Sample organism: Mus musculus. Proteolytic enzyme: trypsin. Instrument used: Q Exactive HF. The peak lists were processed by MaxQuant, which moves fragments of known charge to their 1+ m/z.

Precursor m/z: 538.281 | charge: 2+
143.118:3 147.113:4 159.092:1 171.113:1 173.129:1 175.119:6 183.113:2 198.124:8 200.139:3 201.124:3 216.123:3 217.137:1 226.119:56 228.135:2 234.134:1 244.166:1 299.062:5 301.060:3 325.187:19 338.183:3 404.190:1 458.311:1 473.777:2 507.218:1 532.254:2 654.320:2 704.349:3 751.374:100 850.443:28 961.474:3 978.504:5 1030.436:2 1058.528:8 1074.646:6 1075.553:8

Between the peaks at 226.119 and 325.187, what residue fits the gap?
With a residue mass of 99.068, valine (V) matches the gap of 99.068.

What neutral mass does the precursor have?
The neutral mass is 1074.547 Da, from (m/z − 1.00728) × 2.

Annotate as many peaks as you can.
  175.119 y1 +R
  654.320 y6
  751.374 y7 +P
  850.443 y8 +V
  978.504 y9 +Q
  226.119 b2 +PQ
  325.187 b3 +V
  961.474 y9-NH3
  198.124 a2
  1075.553 precursor
  200.139 internal QV-CO
  228.135 internal QV

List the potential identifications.
PQVPSSSAFR
Estimated confidence: near certain, 99%

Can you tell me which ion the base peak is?
The ion observed at m/z 751.374 is y7. It represents the last 7 residues (PSSSAFR), charge 1+.

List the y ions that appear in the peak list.
y1, y6, y7, y8 and y9.